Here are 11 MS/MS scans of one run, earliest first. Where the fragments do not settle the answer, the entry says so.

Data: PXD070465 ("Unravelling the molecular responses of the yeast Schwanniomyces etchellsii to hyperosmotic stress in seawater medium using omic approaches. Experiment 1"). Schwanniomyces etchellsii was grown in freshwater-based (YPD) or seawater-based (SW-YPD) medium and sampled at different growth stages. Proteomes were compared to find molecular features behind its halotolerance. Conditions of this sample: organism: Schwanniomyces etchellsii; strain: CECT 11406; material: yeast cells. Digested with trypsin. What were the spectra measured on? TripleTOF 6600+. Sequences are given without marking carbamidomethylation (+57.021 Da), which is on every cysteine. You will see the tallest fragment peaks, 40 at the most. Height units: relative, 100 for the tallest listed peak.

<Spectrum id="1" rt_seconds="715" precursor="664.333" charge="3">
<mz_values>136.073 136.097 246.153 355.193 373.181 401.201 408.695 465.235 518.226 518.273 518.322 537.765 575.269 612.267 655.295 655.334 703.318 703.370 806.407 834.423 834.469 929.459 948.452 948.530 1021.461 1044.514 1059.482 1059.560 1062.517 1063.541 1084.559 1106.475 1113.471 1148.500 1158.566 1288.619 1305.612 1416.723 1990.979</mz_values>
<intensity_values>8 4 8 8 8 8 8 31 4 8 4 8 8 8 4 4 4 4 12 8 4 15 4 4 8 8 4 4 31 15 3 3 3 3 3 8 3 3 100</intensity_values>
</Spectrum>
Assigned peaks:
246.153 → y2 +AR
575.269 → y5 +AEE
703.370 → y6 +K
929.459 → y8 +PE
465.235 → y8²⁺
1044.514 → y9 +D
834.423 → b7
1062.517 → b9 +ID
1288.619 → b11 +PE
1416.723 → b12 +K
408.695 → b7-H2O²⁺
806.407 → a7
1990.979 → parent
Call: VREAQSYIDPEKAEEAR 90%
PTMs: none | Cleavages seen: 6 of 16 | Observed mass: 1989.977 Da | Residues the ladder does not order: V1-Y7, P10-E11, A13-E15, A16-R17

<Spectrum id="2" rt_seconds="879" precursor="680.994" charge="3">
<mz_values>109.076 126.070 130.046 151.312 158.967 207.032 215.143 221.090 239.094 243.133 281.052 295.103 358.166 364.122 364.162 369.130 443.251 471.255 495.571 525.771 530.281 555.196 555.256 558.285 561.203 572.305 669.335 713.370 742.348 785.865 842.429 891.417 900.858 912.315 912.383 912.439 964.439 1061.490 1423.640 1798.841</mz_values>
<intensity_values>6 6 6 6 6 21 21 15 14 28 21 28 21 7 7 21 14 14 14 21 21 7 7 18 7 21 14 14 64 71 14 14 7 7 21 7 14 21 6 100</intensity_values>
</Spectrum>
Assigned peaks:
572.305 → y5
1061.490 → y9
785.865 → y14²⁺
1798.841 → y16 +DL
964.439 → y17²⁺ +E
243.133 → b2 +LE
358.166 → b3 +D
558.285 → b5 +LS
742.348 → b7 +PS
891.417 → y16-NH3²⁺
215.143 → a2
530.281 → a5
Call: LEDLSPSTHNM[Oxidation]EVPNVSR 90%
PTMs: oxidation on M11 | Cleavages seen: 8 of 17 | Observed mass: 2039.960 Da | Residues the ladder does not order: P6-S7, T8-H9, N10-V13, P14-R18

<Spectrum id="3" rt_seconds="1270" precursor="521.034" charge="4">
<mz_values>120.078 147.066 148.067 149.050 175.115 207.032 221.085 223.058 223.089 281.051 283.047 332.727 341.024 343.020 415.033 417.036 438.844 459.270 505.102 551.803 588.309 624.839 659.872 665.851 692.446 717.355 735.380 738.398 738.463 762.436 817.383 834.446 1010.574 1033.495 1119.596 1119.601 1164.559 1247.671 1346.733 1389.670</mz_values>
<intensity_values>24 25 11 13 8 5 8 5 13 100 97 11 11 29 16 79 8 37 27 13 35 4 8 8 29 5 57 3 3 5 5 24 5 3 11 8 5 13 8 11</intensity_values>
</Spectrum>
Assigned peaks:
459.270 → y4
588.309 → y5 +E
735.380 → y6 +F
834.446 → y7 +V
1164.559 → y10 +DSQ
1389.670 → y12 +PQ
692.446 → b6
1119.601 → b10
1247.671 → b11 +Q
1346.733 → b12 +V
717.355 → y6-H2O
551.803 → b10-NH3²⁺
738.398 → b13-H2O²⁺
120.078 → immonium F
Call: HKLSIIPQDSQVFEGNIR 90%
PTMs: none | Cleavages seen: 7 of 17 | Observed mass: 2080.107 Da | Residues the ladder does not order: H1-I6, P7-Q8, D9-S10, G15-R18

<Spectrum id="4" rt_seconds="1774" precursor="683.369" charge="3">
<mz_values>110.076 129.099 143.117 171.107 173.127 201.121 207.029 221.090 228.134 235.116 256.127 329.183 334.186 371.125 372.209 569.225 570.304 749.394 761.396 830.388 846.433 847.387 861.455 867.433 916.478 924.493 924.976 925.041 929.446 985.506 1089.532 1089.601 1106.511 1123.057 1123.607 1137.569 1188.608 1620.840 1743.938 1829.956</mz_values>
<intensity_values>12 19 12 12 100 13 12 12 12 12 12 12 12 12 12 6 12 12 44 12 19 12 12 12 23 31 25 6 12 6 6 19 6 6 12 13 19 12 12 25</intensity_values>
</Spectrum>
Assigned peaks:
1188.608 → y10
761.396 → y13²⁺ +PHV
1620.840 → y14 +V
924.493 → y16²⁺ +QV
201.121 → b2 +TV
329.183 → b3 +Q
1089.601 → b11
1829.956 → y16-H2O
372.209 → b7-H2O²⁺
173.127 → a2
228.134 → internal-VQ
334.186 → internal-VPH
Call: TVQVVPHVTGAIQDWIER 90%
PTMs: none | Cleavages seen: 6 of 17 | Observed mass: 2047.085 Da | Residues the ladder does not order: T1-V2, P6-V8, T9-A11, I12-R18

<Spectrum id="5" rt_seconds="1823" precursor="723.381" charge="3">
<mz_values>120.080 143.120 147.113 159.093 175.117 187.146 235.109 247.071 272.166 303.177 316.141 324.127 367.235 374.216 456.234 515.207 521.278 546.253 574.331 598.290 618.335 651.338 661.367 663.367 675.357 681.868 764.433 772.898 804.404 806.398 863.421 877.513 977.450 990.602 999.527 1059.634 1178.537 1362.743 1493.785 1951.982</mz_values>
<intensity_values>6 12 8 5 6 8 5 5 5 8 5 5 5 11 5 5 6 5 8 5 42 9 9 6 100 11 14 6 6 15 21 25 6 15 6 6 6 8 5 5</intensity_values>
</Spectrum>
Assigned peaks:
175.117 → y1 +R
303.177 → y3 +GA
374.216 → y4 +A
521.278 → y5 +F
618.335 → y6 +P
675.357 → y7 +G
806.398 → y8 +M
863.421 → y9 +G
977.450 → y10 +N
546.253 → y11²⁺ +N
1178.537 → y12 +S
999.527 → y19²⁺
651.338 → b6
764.433 → b7 +L
877.513 → b8 +I
990.602 → b9 +L
1362.743 → b13
681.868 → b13²⁺
1493.785 → b14 +M
367.235 → b4-H2O
1059.634 → b10-H2O
143.120 → a2
120.080 → immonium F
Call: AVTIEHLILSNNGMGPFAGAR 99%
PTMs: none | Cleavages seen: 15 of 20 | Observed mass: 2167.121 Da | Residues the ladder does not order: A1-V2, T3-H6, G19-A20

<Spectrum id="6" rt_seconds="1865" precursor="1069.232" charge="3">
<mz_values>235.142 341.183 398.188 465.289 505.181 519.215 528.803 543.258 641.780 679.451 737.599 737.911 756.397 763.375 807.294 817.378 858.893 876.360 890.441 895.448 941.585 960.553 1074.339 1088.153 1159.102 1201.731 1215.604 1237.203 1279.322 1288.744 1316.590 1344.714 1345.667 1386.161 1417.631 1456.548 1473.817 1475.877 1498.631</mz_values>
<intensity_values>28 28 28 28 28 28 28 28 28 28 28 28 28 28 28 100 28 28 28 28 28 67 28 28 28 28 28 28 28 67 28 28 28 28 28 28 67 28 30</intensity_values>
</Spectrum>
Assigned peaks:
960.553 → y8
1201.731 → y10 +LK
1288.744 → y11 +S
1473.817 → y14 +GGA
519.215 → b5
890.441 → b8 +KDK
1316.590 → b12
895.448 → b17²⁺
543.258 → b10-NH3²⁺
341.183 → internal-DKP
Call: NAGEFKDKPDVDGFLVGGASLKPEFVDIIK 90%
PTMs: none | Cleavages seen: 8 of 29 | Observed mass: 3204.674 Da | Residues the ladder does not order: N1-F5, K6-K8, P9-D12, G13-V16, G18-A19, L21-K22, P23-K30

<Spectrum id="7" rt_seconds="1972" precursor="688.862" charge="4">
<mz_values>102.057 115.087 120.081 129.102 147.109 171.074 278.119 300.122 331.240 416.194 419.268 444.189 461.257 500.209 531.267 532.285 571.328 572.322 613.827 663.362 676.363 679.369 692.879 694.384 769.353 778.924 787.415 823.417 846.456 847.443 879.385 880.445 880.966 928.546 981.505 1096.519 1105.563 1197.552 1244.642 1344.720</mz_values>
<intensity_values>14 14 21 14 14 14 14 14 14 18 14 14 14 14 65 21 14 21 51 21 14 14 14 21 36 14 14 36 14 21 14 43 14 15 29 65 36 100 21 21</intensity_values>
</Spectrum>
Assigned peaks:
331.240 → y3 +IAK
694.384 → y6 +FES
823.417 → y7 +E
880.445 → y8 +G
981.505 → y9 +T
1096.519 → y10 +D
1197.552 → y11 +T
846.456 → y24³⁺
1244.642 → b12
129.102 → y1-H2O
676.363 → y6-H2O
613.827 → b12-H2O²⁺
663.362 → b13-H2O²⁺
102.057 → immonium E
120.081 → immonium F
Call: TNSLEQLKATGTVIVTDTGEFESIAK 90%
PTMs: none | Cleavages seen: 9 of 25 | Observed mass: 2751.419 Da | Residues the ladder does not order: T1-N2, S3-T12, V13-V15, F21-S23, I24-K26

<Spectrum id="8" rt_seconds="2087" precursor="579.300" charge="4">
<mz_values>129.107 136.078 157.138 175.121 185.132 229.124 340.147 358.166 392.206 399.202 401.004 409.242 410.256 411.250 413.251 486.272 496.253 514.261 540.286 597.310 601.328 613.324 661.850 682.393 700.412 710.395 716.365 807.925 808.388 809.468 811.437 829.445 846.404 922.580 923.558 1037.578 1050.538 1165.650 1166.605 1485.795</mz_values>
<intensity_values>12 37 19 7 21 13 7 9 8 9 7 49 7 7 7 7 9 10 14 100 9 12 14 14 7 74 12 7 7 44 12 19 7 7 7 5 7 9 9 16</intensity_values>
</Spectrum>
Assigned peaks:
175.121 → y1 +R
409.242 → y3 +PH
540.286 → y4 +M
597.310 → y5 +G
710.395 → y6 +I
809.468 → y7 +V
1037.578 → y9 +DI
1166.605 → y10 +E
661.850 → y12²⁺ +GV
1485.795 → y13 +Y
807.925 → y14²⁺ +E
185.132 → b2 +AL
413.251 → b4 +ID
601.328 → b6 +TS
829.445 → b8 +VE
392.206 → y3-NH3
682.393 → b7-H2O
811.437 → b8-H2O
157.138 → a2
136.078 → immonium Y
Call: ALIDTSVEYGVEDIVIGMPHR 90%
PTMs: none | Cleavages seen: 14 of 20 | Observed mass: 2313.171 Da | Residues the ladder does not order: A1-L2, I3-D4, T5-S6, G10-V11, D13-I14, P19-H20

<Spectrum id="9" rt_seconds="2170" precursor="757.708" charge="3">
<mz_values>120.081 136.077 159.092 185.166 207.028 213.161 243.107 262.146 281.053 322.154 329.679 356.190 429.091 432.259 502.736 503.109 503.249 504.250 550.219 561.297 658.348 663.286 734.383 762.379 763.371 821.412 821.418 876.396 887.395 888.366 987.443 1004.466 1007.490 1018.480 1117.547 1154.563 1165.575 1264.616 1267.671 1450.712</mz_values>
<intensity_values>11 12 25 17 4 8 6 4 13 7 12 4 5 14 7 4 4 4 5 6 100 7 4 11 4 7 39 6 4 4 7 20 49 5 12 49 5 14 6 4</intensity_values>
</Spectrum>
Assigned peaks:
262.146 → y2 +SR
432.259 → y4 +GI
561.297 → y5 +E
658.348 → y6 +P
329.679 → y6²⁺
821.418 → y7 +Y
1007.490 → y8 +W
504.250 → y8²⁺
1154.563 → y9 +F
1267.671 → y10 +L
213.161 → b2 +VI
663.286 → b6
762.379 → b7 +V
876.396 → b8 +N
1004.466 → b9 +Q
1117.547 → b10 +L
1264.616 → b11 +F
1450.712 → b12 +W
987.443 → b9-NH3
185.166 → a2
243.107 → internal-NQ
356.190 → internal-NQL
120.081 → immonium F
136.077 → immonium Y
159.092 → immonium W
Call: VIGYDDVNQLFWYPEGISR 99%
PTMs: none | Cleavages seen: 12 of 18 | Observed mass: 2270.102 Da | Residues the ladder does not order: V1-I2, G3-D6, G16-I17, S18-R19

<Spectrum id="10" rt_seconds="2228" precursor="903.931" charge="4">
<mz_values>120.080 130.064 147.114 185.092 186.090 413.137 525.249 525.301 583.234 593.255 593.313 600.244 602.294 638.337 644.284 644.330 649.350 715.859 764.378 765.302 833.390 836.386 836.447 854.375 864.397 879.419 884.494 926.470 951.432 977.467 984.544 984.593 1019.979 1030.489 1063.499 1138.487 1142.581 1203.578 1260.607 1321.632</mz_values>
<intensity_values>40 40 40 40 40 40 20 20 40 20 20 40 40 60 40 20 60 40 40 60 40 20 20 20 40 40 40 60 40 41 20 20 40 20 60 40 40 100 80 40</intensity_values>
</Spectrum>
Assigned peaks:
147.114 → y1 +K
649.350 → y5
764.378 → y6 +D
1203.578 → y10
602.294 → y10²⁺
1260.607 → y11 +G
715.859 → y13²⁺ +GL
1063.499 → b9
600.244 → b5-H2O
120.080 → immonium F
Call: NSTWEFLGQTTEDPTTVQFGLGPENVDPELYK 60%
Observed mass: 3611.695 Da

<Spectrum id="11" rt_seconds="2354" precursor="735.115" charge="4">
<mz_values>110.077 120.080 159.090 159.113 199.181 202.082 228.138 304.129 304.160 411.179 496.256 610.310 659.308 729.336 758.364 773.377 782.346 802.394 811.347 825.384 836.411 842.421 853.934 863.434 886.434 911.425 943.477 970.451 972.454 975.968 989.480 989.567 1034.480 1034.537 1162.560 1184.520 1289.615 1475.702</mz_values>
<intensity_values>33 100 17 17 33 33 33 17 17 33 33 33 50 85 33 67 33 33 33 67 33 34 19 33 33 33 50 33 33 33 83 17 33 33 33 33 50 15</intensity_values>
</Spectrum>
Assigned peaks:
659.308 → y6
886.434 → y8 +IN
1289.615 → y12
802.394 → y15²⁺ +SNL
729.336 → b7
842.421 → b8 +I
989.480 → b9 +F
825.384 → b8-NH3
972.454 → b9-NH3
120.080 → immonium F
Call: VVNCANAIFIMTSNLGAQFINNSSHSK 90%
PTMs: only the fixed ones | Cleavages seen: 7 of 26 | Observed mass: 2936.431 Da | Residues the ladder does not order: V1-A7, I10-T12, S13-L15, G16-F19, I20-N21, N22-K27